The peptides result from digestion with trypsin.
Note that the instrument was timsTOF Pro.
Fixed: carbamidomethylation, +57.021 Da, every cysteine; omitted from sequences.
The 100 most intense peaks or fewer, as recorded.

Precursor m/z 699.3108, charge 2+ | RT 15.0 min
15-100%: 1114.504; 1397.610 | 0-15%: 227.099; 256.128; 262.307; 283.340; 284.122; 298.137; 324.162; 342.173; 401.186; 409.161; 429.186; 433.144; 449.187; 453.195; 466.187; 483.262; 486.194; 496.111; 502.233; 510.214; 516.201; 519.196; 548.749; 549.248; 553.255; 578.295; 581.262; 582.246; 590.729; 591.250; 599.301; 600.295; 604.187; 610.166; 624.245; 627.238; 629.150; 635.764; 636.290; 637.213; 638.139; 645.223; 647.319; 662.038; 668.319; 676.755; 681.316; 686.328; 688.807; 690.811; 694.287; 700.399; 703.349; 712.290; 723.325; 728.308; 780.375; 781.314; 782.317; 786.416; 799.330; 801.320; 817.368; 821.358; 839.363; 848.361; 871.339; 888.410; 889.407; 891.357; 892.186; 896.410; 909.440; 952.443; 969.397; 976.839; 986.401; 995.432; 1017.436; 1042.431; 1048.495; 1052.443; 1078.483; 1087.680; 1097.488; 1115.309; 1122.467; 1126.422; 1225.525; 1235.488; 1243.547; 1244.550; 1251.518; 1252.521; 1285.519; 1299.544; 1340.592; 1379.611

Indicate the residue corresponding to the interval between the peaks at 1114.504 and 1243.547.
It works out to 129.043, which fits glutamate (E) (residue mass 129.043).

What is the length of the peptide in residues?
Number of residues: 13.

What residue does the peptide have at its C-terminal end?
K, that is, lysine.

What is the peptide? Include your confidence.
GPEPEAMSPPEEK, probability 99%

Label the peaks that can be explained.
- 227.099: int PE
- 256.128: a3
- 284.122: b3
- 298.137: int PEA
- 453.195: int PEPE
- 510.214: b5
- 548.749: y10-H2O++
- 549.248: y10-NH3++
- 553.255: a6
- 581.262: b6
- 599.301: y5
- 668.319: y6-H2O
- 686.328: y6
- 690.811: prec-NH3++
- 694.287: b7-H2O
- 712.290: b7
- 781.314: b8-H2O
- 782.317: b8-H2O isotope
- 799.330: b8
- 817.368: y7
- 888.410: y8
- 889.407: y8 isotope
- 1017.436: y9
- 1097.488: y10-NH3
- 1114.504: y10
- 1122.467: b11
- 1225.525: y11-H2O
- 1243.547: y11
- 1244.550: y11 isotope
- 1251.518: b12
- 1252.521: b12 isotope
- 1340.592: y12
- 1397.610: prec